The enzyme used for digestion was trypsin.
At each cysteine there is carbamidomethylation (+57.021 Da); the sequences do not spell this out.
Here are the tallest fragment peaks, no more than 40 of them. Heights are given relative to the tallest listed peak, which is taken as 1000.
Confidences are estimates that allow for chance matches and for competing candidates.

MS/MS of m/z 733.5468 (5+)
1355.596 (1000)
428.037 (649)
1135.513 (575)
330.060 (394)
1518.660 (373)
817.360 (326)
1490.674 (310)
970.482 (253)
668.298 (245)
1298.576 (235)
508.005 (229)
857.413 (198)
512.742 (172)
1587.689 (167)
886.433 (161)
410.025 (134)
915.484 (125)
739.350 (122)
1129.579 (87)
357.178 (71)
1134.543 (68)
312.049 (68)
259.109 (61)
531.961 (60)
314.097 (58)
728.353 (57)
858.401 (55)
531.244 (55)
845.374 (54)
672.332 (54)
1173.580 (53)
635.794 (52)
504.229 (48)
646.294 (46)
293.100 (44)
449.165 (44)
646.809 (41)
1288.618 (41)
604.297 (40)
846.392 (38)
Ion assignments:
1355.60 b11
1135.51 b9
1518.66 b12
1490.67 a12
668.30 b5
1298.58 b10
357.18 internal NEL
531.24 b4
504.23 b8 2+
604.30 b5-CH4SO
Candidates, best first:
1. HM(+15.99)VFHPNQQYGYCVNELNSSIDVWELKDPK (90%)
PTMs: oxidation on M2
Elemental formula: C163H239N43O50S2
Calculated monoisotopic mass: 3662.6922 Da
Mass error: +1.5 ppm
Bonds covered: 7 of 29